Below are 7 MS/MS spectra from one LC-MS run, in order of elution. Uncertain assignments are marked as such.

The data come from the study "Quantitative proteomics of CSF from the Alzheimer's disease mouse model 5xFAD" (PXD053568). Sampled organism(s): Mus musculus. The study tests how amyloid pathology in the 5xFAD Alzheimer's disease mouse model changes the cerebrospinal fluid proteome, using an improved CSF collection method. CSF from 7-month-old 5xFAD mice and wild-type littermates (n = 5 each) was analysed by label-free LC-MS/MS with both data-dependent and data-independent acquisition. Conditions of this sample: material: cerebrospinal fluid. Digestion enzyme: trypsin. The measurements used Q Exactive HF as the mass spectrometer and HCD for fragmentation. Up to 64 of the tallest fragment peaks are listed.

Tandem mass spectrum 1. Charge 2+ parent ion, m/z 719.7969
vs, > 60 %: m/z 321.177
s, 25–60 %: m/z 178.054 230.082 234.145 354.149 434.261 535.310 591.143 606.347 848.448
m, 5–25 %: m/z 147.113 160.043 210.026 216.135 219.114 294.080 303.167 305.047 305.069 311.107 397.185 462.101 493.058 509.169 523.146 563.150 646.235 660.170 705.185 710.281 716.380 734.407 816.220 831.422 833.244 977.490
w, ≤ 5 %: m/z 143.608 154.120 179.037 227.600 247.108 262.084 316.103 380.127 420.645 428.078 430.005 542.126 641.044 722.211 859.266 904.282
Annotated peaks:
y1: 147.11
y2-H2O: 216.14
y2: 234.15
b2-CH4SO: 247.11
y3-H2O: 303.17
b2: 311.11
y3: 321.18
int(M(+15.99)C(+47.98)E): 428.08
y4: 434.26
b3: 462.10
int(C(+47.98)ENQ): 523.15
y5: 535.31
int(M(+15.99)C(+47.98)EN): 542.13
a4: 563.15
b4: 591.14
y6: 606.35
b5: 705.19
y7: 734.41
b6-NH3: 816.22
y8-NH3: 831.42
b6: 833.24
y8: 848.45
b7: 904.28
y9: 977.49
Assignment: YM(+15.99)C(+47.98)ENQATISSK
Est. probability: 90%

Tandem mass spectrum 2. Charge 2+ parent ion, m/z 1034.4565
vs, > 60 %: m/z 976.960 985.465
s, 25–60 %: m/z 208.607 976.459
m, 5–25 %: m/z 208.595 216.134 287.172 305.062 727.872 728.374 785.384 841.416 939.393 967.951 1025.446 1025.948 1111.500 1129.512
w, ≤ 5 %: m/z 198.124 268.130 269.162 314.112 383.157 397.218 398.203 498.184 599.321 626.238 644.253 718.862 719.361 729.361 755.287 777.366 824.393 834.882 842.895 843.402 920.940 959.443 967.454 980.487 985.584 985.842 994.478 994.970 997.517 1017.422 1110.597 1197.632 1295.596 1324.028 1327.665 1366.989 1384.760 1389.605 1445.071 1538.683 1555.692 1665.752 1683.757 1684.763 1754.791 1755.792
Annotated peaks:
y2-H3PO4: 216.13
b3-H2O: 268.13
y3-H3PO4: 287.17
y2: 314.11
b4-H2O: 383.16
b5-H2O: 498.18
y11-H3PO4++: 599.32
b6-H2O: 626.24
b6: 644.25
y13-H3PO4++: 727.87
y13-H3PO4++ 13C: 728.37
b7-H2O: 755.29
y14-H3PO4++: 785.38
y8-H3PO4: 841.42
y15-H3PO4++: 842.90
y15-H3PO4++ 13C: 843.40
y17-H3PO4++: 920.94
y8: 939.39
precursor-H3PO4++: 985.47
y9-H3PO4: 997.52
precursor-H2O++: 1025.45
precursor-NH3++: 1025.95
y10-H3PO4: 1110.60
b10-H2O: 1111.50
b10: 1129.51
y11-H3PO4: 1197.63
b14-NH3: 1538.68
b14: 1555.69
b15-H2O: 1665.75
b15: 1683.76
b15 13C: 1684.76
b16: 1754.79
b16 13C: 1755.79
Assignment: EGVDDQESLRPSNQQAS(+79.97)K
Est. probability: 99%

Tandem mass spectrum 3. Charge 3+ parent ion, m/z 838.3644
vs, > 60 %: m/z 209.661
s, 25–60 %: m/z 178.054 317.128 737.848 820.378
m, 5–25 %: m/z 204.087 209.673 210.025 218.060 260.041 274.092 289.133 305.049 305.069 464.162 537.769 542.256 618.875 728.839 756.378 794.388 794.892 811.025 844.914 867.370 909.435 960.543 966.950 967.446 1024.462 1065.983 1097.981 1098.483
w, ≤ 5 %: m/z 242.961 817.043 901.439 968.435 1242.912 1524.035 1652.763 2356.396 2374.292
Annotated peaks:
b2: 218.06
a3: 289.13
b3: 317.13
b4: 464.16
y9++: 537.77
y13-H2O++: 728.84
y13++: 737.85
y14++: 794.39
y14++ 13C: 794.89
y15++: 844.91
y16++: 909.44
y17++: 966.95
y17++ 13C: 967.45
y18++: 1024.46
y19-CH4SO++: 1065.98
y19++: 1097.98
y19++ 13C: 1098.48
Assignment: C(+57.02)GVM(+15.99)DDETLPTSDSRPESQNTR at M+2
Est. probability: 90%

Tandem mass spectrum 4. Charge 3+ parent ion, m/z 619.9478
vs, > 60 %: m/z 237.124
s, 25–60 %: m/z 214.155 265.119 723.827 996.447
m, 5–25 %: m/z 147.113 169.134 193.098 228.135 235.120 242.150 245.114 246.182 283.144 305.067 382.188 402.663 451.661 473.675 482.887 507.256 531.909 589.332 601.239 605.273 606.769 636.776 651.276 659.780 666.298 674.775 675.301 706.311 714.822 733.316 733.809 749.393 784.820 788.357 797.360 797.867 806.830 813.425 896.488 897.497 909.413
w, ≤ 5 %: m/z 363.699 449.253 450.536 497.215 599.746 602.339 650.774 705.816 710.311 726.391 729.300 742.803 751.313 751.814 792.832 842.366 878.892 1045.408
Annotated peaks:
y1: 147.11
int(QV): 228.14
int(PH): 235.12
a2: 237.12
y2: 246.18
b2: 265.12
y7++: 363.70
int(FPH): 382.19
b7++: 473.68
y13+++: 482.89
y14+++: 531.91
y6: 589.33
y11++: 606.77
y12-H2O++: 666.30
y12++: 675.30
y13-H2O++: 714.82
y13++: 723.83
y7: 726.39
b13++: 742.80
y14-H2O++: 788.36
y14++: 797.36
y14++ 13C: 797.87
b14++: 806.83
y8: 813.43
y15++: 878.89
b8: 1045.41
Assignment: TYFPHFDVSHGSAQVK, carrying a calcium ion in place of two protons (+37.947 Da) at an undetermined site
Est. probability: 90%

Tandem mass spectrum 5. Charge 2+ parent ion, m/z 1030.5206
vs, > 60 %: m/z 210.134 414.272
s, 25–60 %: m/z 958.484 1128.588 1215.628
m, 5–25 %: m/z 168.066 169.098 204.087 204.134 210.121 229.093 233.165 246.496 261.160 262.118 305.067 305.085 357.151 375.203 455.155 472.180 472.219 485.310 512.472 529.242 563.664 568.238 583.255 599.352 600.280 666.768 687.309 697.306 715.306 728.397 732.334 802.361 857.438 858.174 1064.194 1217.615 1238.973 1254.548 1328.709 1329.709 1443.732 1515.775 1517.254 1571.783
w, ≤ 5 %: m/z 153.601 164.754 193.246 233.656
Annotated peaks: no assignments
Assignment: unknown

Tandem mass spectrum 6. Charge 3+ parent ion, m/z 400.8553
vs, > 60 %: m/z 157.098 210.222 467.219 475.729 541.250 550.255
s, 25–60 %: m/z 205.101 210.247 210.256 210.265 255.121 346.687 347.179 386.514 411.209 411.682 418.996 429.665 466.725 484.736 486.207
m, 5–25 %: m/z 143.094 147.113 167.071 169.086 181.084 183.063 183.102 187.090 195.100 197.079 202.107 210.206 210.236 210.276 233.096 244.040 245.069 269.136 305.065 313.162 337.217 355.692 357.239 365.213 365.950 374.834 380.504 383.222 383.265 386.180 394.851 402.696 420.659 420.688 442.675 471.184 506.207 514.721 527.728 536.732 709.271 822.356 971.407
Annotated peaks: no assignments
Assignment: unidentified

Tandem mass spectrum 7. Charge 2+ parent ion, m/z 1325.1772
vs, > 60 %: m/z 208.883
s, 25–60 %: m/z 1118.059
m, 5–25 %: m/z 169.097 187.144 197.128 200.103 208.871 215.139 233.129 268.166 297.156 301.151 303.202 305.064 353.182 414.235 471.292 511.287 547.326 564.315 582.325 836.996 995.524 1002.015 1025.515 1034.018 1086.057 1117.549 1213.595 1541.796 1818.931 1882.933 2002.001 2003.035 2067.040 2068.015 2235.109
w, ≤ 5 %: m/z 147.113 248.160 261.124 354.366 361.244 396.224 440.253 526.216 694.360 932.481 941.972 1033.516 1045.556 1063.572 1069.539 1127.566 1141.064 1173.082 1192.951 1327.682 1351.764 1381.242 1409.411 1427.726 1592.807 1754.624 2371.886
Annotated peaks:
y1: 147.11
a2: 187.14
b2-H2O: 197.13
b2: 215.14
y2: 248.16
b3-H2O: 268.17
int(AQP): 297.16
int(TAQ): 301.15
int(PAPS): 353.18
y3: 361.24
b4-H2O: 396.22
b4: 414.24
b5: 511.29
int(PSPED): 526.22
y4: 547.33
b6-H2O: 564.32
b6: 582.33
y5: 694.36
y8: 995.52
y18++: 1033.52
y18++ 13C: 1034.02
y20++: 1117.55
y20++ 13C: 1118.06
y21-NH3++: 1173.08
y10: 1213.60
y12: 1427.73
Assignment: LTAQPAPSPEDLTLSMSTIM(+15.99)WLTK at M+2
Est. probability: 98%